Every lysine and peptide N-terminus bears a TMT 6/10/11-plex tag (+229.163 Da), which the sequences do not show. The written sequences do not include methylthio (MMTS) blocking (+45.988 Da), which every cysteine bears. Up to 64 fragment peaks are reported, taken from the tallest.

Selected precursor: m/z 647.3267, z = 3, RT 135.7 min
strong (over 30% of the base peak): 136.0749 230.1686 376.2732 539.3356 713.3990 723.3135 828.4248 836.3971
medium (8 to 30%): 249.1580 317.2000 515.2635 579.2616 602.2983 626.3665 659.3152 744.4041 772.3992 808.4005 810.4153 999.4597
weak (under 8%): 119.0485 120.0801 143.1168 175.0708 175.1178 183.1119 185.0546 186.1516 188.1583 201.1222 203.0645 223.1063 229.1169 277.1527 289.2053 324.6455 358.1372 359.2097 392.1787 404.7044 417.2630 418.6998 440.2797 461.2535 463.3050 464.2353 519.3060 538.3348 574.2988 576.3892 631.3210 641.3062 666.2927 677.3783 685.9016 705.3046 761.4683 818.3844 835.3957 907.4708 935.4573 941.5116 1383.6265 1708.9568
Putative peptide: SM[+15.9949]DSGIYLDSSYK
Estimated confidence: 99%
Competing matches: none in contention
PTMs: oxidation on M2; Chemical formula: C79[13C]8H136N16[15N]2O29S; Explained intensity: 87%; Bond coverage: 12 of 12; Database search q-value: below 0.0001; Source protein: Caspase-3 (Casp3, P55213); Taxon: Rattus norvegicus; Precursor neutral mass: 1938.958 Da; Stretches of unproven order: none
Explained peaks: 376.2732 = y1, 539.3356 = y2, 626.3665 = y3, 713.3990 = y4, 828.4248 = y5, 941.5116 = y6, 317.2000 = b1, 464.2353 = b2, 579.2616 = b3, 666.2927 = b4, 723.3135 = b5, 836.3971 = b6, 999.4597 = b7, 810.4153 = y5-H2O, 515.2635 = b3-CH4SO, 602.2983 = b4-CH4SO, 659.3152 = b5-CH4SO, 705.3046 = b5-H2O, 772.3992 = b6-CH4SO, 818.3844 = b6-H2O, 935.4573 = b7-CH4SO, 1383.6265 = b11-H2O, 289.2053 = a1, 808.4005 = a6, 175.0708 = internal SS, 185.0546 = internal DS-H2O, 201.1222 = internal LD-CO, 203.0645 = internal DS, 229.1169 = internal LD, 249.1580 = internal IY-CO, 277.1527 = internal IY, 392.1787 = internal YLD, 136.0749 = Y immonium, 230.1686 = cleaved tag

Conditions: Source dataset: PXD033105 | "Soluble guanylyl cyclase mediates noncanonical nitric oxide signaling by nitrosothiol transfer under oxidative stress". Species listed for the study: Mus musculus and Rattus norvegicus. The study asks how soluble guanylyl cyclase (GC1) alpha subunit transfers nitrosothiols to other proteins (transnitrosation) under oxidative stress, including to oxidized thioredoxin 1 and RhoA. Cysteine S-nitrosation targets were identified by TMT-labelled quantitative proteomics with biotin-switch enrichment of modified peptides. The digestion used trypsin. The instrument used was Q Exactive HF.